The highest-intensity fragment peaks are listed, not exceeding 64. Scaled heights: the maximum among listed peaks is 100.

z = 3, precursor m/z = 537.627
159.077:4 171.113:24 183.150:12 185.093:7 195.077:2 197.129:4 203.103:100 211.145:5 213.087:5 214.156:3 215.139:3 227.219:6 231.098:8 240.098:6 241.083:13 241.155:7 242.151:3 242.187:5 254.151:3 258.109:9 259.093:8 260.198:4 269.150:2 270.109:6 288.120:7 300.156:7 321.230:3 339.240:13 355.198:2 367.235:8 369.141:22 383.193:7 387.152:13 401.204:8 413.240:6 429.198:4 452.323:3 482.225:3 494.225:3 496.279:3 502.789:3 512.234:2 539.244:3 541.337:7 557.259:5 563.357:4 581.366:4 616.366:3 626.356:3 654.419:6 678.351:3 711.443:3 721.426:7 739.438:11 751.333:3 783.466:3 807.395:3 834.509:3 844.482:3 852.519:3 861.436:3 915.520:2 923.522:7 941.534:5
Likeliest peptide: GIEEQLGTEIKPIPS
Conf.: 0.99
Lower-ranked matches: -
Modified residues: none
Molecular formula: C71H119N17O25
Bonds covered: 10 of 14
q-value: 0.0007
Protein: Probable ATP-dependent RNA helicase DDX6 (ddx6, A0AC58HUN9)
Residues: 449-463
Species: Danio rerio
Specificity: one end was not made by the enzyme
Peak annotations:
ion	m/z
GT internal	159.077
b2	171.113
PI-CO internal	183.150
y2-H2O	185.093
y2	203.103
PI internal	211.145
TE-H2O internal	213.087
QL-CO internal	214.156
TE internal	231.098
EQ-H2O internal	240.098
EE-H2O internal	241.083
QL internal	242.151
IK internal	242.187
EQ internal	258.109
EE internal	259.093
GTE-H2O internal	270.109
GTE internal	288.120
b3	300.156
IKP internal	339.240
EEQ-H2O internal	369.141
EEQ internal	387.152
a4	401.204
y4	413.240
b4	429.198
IKPI internal	452.323
b5-H2O	539.244
y5	541.337
b5	557.259
y6	654.419
y7	783.466
y9-H2O	923.522
y9	941.534

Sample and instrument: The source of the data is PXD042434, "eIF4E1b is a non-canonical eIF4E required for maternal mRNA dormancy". Organism of origin: Danio rerio. The proteins underwent trypsin digestion. Dissociation method: HCD.